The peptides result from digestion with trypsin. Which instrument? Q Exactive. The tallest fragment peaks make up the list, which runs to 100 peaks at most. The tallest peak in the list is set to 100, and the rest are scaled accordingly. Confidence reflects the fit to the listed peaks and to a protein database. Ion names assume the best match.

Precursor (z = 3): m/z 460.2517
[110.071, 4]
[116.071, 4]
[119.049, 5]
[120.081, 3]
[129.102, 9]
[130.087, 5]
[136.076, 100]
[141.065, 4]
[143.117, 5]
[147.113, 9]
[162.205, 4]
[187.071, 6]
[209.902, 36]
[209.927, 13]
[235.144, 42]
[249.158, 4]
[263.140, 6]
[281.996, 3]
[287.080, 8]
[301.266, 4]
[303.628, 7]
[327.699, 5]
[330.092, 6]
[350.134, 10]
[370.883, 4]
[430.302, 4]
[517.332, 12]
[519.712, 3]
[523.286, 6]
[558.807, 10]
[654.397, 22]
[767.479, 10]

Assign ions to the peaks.
y1+ +K at 147.113, y4+ +LGL at 430.302, y5+ +S at 517.332, y6+ +H at 654.397, y6++ at 327.699, y7+ +I at 767.479, y9++ +DY at 523.286, y10++ +A at 558.807, b2+ +YV at 263.140, y1-H2O+ at 129.102, y1-NH3+ at 130.087, a2+ at 235.144, AD internal at 187.071, ADY internal at 350.134, immonium H at 110.071, immonium Y at 136.076

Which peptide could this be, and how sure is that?
YVADYIHSLGLK
Probability correct: 99%
Lower-ranked matches: n/a

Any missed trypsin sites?
It has none.

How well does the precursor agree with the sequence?
Since the calculated m/z is 460.2504, the error works out to +2.9 ppm.